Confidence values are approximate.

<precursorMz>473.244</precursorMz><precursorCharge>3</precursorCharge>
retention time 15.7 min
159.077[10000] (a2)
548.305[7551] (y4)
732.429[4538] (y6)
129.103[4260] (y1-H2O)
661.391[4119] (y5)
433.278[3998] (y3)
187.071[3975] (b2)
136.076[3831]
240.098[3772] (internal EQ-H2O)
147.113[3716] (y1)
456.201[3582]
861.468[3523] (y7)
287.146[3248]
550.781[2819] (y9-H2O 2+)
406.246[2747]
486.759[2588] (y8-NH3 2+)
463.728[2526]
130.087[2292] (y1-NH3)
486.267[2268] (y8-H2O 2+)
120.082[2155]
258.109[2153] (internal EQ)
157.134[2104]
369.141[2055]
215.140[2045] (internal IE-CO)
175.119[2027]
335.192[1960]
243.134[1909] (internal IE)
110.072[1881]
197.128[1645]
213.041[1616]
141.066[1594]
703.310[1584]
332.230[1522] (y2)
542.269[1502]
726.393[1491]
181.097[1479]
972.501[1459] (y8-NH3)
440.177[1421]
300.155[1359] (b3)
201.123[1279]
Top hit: DAIEQEAIDTK[Carbamidomethyl]K
Confidence: highly likely, 90%
Alternatives: none close
Modified residues: carbamidomethylation on K11
Calculated mass: 1416.7096 Da
Matched intensity: 63%
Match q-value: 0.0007
Source protein: chitinase (chia.1, Q7ZVF1)
Location: 165-176
Taxon: Danio rerio
Stretches of unproven order: D1-A2, E4-Q5

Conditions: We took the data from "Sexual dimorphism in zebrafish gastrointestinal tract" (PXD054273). The material is from Danio rerio. Recorded for this sample: material: gastrointestinal tract. Protein cleavage by trypsin. MS2 spectra: HCD, acquired on Q Exactive HF.